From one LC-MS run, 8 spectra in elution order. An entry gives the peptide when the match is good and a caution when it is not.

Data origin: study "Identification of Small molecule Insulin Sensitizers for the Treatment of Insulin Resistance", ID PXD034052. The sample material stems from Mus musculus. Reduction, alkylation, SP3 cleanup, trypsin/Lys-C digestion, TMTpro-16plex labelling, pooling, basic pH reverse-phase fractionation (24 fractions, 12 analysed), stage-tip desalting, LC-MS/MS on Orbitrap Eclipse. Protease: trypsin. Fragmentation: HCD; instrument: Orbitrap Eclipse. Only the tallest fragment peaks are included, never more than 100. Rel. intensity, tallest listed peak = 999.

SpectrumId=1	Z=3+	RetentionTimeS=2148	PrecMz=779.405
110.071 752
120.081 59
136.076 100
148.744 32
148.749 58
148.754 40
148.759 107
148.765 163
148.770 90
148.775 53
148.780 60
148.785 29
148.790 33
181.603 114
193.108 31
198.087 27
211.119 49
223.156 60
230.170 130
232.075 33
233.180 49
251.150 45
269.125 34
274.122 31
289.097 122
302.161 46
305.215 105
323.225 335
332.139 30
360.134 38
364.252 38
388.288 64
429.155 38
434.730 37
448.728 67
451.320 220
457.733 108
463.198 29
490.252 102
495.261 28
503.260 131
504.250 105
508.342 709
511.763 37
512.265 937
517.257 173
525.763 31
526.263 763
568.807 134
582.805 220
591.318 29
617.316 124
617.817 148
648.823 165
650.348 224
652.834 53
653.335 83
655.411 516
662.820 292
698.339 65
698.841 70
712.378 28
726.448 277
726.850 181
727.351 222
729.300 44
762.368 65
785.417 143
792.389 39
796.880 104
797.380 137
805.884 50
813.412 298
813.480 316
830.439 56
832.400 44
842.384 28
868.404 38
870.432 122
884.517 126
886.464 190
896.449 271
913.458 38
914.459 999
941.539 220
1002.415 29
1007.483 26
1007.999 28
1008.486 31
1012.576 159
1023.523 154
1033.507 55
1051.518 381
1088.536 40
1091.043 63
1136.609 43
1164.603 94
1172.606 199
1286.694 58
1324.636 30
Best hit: [TMTpro]-Q[Ammonia-loss]FSYTHIC[Carbamidomethyl]AGASAFGK[TMTpro]
Assignment confidence: favoured, 70%
Runners-up: none found
Ion assignments: immonium H (110.071), immonium F (120.081), immonium Y (136.076), int HI-CO (223.156), int C[Carbamidomethyl]A (232.075), int HI (251.150), int IC[Carbamidomethyl] (274.122), int C[Carbamidomethyl]AG (289.097), cleaved tag (305.215), int C[Carbamidomethyl]AGA (360.134), y1 (451.320), y2 (508.342), b6-H2O++ (517.257), b6++ (526.263), b7++ (582.805), b3 (650.348), y3 (655.411), b8++ (662.820), b9++ (698.339), b9++ iso1 (698.841), y4 (726.448), b10++ (726.850), b10++ iso1 (727.351), b11++ (762.368), a4 (785.417), b12-H2O++ (796.880), b12-H2O++ iso1 (797.380), b12++ (805.884), b4 (813.412), y5 (813.480), b13-H2O++ (832.400), y6 (884.517), a5 (886.464), b5-H2O (896.449), b5 (914.459), y7 (941.539), y8 (1012.576), a6 (1023.523), b6-H2O (1033.507), b6 (1051.518), a7 (1136.609), b7 (1164.603), y9 (1172.606), b8 (1324.636)

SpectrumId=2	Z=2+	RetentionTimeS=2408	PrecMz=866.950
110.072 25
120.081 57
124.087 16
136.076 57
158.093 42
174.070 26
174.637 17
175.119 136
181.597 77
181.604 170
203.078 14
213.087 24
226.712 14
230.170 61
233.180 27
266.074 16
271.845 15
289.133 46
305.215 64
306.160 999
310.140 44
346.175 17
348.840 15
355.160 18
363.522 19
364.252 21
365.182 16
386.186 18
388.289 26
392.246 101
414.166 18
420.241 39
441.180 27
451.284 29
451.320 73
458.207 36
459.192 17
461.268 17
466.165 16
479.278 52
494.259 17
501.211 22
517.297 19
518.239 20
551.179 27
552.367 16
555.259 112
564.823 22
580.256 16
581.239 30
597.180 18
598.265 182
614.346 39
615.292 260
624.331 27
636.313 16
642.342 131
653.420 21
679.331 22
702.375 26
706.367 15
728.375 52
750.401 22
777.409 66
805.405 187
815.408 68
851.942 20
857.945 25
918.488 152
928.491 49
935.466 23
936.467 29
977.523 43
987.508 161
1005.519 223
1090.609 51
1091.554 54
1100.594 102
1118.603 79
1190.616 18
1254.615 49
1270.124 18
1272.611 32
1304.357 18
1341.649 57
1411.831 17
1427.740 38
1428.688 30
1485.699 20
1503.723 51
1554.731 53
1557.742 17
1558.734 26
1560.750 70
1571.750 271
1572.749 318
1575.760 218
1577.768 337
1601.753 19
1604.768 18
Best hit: [TMTpro]-SSYYLSLPPDMR
Assignment confidence: secure, 99%
Runners-up: none found
Elemental formula: C72[13C]7H122N16[15N]2O23S; Calculated mass: 1731.8826 Da; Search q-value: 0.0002; Taxon: Mus musculus
Ion assignments: immonium Y (136.076), y1-NH3 (158.093), y1 (175.119), int PD (213.087), y2-NH3 (289.133), cleaved tag (305.215), y2 (306.160), int PPD (310.140), a1 (364.252), b1 (392.246), int SYY (414.166), int PPDM (441.180), a2 (451.284), b2-H2O (461.268), b2 (479.278), y4-NH3 (501.211), y4 (518.239), y5-NH3 (598.265), a3 (614.346), y5 (615.292), b3-H2O (624.331), b3 (642.342), y6 (728.375), a4 (777.409), b4 (805.405), y7 (815.408), precursor-H2O++ (857.945), b5 (918.488), y8 (928.491), a6 (977.523), b6-H2O (987.508), b6 (1005.519), a7 (1090.609), y9 (1091.554), b7-H2O (1100.594), b7 (1118.603), y10 (1254.615), y11 (1341.649), b10 (1427.740)

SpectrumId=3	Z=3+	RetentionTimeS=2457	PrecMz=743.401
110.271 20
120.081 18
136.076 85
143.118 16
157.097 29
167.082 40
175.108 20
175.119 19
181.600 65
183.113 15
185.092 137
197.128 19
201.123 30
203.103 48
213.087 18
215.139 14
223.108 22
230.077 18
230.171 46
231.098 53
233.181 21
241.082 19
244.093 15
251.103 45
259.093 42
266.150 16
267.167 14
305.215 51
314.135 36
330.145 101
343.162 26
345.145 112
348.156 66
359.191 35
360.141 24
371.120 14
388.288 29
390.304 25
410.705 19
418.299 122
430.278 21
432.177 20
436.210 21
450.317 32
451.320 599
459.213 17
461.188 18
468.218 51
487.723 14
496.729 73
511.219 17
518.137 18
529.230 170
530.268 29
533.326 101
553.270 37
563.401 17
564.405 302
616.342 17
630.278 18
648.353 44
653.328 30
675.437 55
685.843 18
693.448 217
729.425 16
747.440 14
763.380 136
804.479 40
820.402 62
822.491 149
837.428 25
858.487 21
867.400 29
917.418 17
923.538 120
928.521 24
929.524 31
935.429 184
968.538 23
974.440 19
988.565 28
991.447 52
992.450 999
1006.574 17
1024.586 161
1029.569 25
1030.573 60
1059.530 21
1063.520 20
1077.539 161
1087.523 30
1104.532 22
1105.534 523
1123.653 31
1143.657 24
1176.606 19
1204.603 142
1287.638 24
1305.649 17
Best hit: [TMTpro]-IDS[Formyl]DGDGLVTTEELK[TMTpro]
Assignment confidence: probable, 90%
Runners-up: none found
Elemental formula: C83[13C]14H160N18[15N]4O36; Calculated mass: 2227.1717 Da; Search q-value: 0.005; Taxon: Mus musculus
Ion assignments: int TT-CO (175.108), int VT-H2O (183.113), int TT-H2O (185.092), int VT (201.123), int TT (203.103), int TE-H2O (213.087), int GDG (230.077), int TE (231.098), int EE-H2O (241.082), int EE (259.093), cleaved tag (305.215), int GDGL (343.162), int TEE (360.141), a1 (390.304), b1 (418.299), y1 (451.320), int TTEE (461.188), b2 (533.326), y2 (564.405), b3 (648.353), y3-H2O (675.437), y3 (693.448), b4 (763.380), y4-H2O (804.479), b5 (820.402), y4 (822.491), b6-H2O (917.418), y5 (923.538), b6 (935.429), b7-H2O (974.440), b7 (992.450), y6-H2O (1006.574), y6 (1024.586), a8 (1077.539), b8-H2O (1087.523), b8 (1105.534), y7 (1123.653), a9 (1176.606), b9 (1204.603), b10-H2O (1287.638), b10 (1305.649)

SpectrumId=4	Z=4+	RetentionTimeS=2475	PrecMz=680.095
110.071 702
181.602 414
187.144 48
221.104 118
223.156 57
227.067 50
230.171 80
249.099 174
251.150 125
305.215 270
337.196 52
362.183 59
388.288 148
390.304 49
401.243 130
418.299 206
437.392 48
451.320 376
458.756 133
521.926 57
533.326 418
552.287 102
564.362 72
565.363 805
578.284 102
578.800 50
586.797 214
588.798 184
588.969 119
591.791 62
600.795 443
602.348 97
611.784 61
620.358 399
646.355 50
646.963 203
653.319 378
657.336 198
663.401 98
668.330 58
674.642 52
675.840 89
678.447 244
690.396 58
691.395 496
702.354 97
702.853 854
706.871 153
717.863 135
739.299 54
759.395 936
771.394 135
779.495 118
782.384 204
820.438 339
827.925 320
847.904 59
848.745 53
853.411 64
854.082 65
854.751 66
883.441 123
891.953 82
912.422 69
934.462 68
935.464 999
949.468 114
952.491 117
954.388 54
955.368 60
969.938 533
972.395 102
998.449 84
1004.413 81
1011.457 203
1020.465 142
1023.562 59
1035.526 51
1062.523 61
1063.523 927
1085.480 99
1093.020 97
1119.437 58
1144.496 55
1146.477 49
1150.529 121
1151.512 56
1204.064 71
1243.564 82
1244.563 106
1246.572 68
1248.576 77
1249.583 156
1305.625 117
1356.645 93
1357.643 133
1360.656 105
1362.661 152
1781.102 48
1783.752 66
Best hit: unassigned

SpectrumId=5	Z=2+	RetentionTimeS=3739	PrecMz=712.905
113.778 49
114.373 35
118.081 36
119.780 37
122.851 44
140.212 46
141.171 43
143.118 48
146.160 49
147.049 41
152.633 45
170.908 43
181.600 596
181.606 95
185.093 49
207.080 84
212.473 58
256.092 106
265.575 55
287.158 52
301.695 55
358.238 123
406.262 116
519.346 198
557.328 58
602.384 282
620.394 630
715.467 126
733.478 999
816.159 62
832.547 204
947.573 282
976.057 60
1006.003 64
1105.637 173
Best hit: [TMTpro]-TLTIVDTGIGM
Assignment confidence: uncertain, 50%
Runners-up: [TMTpro]-TLTLVDTGIGM [uncertain, 50%]
The sequence fits with Ile and with Leu.
Ion assignments (best match): y2 (207.080), b1 (406.262), b2 (519.346), b3-H2O (602.384), b3 (620.394), b4-H2O (715.467), b4 (733.478), b5 (832.547), b6 (947.573), b8 (1105.637)

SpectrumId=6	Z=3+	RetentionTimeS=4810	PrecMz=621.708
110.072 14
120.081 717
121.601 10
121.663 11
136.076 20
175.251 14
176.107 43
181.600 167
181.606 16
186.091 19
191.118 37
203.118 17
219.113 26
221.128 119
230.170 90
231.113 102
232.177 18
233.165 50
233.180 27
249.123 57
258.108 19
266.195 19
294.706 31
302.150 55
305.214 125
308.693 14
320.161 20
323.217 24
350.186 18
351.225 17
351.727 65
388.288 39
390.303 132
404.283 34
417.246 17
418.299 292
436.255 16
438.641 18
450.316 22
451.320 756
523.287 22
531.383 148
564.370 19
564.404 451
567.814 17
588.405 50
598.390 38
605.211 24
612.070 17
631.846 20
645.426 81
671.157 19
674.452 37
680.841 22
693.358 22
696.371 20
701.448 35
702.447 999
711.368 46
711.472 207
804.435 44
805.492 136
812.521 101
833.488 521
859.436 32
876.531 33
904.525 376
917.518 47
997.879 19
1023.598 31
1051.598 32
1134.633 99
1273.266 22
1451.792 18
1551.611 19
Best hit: [TMTpro]-IIGGGMAFTFLK[TMTpro]
Assignment confidence: secure, 99%
Runners-up: none found
Elemental formula: C76[13C]14H145N15[15N]4O20S; Calculated mass: 1862.0985 Da; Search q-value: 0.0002; Taxon: Mus musculus
Ion assignments: immonium F (120.081), int AF-CO (191.118), int AF (219.113), int FT-CO (221.128), int FT-H2O (231.113), int FT (249.123), int AFT-H2O (302.150), cleaved tag (305.214), int AFT (320.161), a1 (390.303), b1 (418.299), y1 (451.320), b2 (531.383), y2 (564.404), b3 (588.405), b4 (645.426), a5 (674.452), b5 (702.447), y3 (711.472), a6 (805.492), y4 (812.521), b6 (833.488), a7 (876.531), b7 (904.525), a8 (1023.598), b8 (1051.598), b9-H2O (1134.633)

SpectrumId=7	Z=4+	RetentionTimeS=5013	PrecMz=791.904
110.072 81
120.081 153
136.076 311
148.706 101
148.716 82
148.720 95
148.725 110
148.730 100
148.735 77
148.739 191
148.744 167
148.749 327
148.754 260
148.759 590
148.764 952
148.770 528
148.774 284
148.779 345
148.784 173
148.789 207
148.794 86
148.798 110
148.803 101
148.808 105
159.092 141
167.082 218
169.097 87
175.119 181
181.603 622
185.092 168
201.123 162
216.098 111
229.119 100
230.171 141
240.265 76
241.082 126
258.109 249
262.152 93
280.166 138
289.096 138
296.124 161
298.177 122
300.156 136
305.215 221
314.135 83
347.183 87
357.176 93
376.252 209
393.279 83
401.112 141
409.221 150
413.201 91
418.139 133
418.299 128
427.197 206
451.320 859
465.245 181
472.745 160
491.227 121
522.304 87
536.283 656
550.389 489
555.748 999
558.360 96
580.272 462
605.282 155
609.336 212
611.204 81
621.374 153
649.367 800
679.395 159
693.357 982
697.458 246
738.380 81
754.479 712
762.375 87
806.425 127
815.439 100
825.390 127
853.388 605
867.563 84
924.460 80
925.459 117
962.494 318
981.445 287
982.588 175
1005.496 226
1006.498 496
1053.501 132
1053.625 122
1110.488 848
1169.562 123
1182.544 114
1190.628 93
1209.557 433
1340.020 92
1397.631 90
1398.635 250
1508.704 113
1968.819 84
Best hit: [TMTpro]-AC[Carbamidomethyl]LPSEVQPAPSLLSQEEWESLFSR
Assignment confidence: secure, 99%
Runners-up: none found
Elemental formula: C134[13C]7H219N33[15N]2O45S; Calculated mass: 3163.5821 Da; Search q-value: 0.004; Taxon: Mus musculus
Ion assignments: immonium F (120.081), immonium W (159.092), y1 (175.119), y2 (262.152), cleaved tag (305.215), b1 (376.252), y3 (409.221), y4 (522.304), b2 (536.283), y5 (609.336), a3 (621.374), b3 (649.367), y6 (738.380), b5-H2O (815.439), y7 (924.460), b6 (962.494), y8 (1053.501), y9 (1182.544), y11 (1397.631)

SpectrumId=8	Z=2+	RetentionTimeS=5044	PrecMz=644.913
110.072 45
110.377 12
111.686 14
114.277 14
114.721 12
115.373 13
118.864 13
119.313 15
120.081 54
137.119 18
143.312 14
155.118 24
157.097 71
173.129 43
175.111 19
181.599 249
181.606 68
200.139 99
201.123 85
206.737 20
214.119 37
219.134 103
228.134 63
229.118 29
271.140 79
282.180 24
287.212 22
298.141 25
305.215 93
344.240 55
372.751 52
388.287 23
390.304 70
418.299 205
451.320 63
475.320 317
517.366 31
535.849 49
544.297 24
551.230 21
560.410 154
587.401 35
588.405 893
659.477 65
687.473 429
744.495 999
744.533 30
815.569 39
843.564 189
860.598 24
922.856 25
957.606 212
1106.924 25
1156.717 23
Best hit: [TMTpro]-LGLVGVNLSL
Assignment confidence: secure, 99%
Runners-up: none found
Elemental formula: C53[13C]7H106N12[15N]2O16; Calculated mass: 1287.8087 Da; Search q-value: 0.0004; Taxon: Mus musculus
Ion assignments: int VG (157.097), int NL-CO (200.139), y2-H2O (201.123), int VN (214.119), y2 (219.134), int NL (228.134), int GVN (271.140), cleaved tag (305.215), a1 (390.304), b1 (418.299), b2 (475.320), a3 (560.410), b3 (588.405), a4 (659.477), b4 (687.473), b5 (744.495), a6 (815.569), b6 (843.564), b7 (957.606)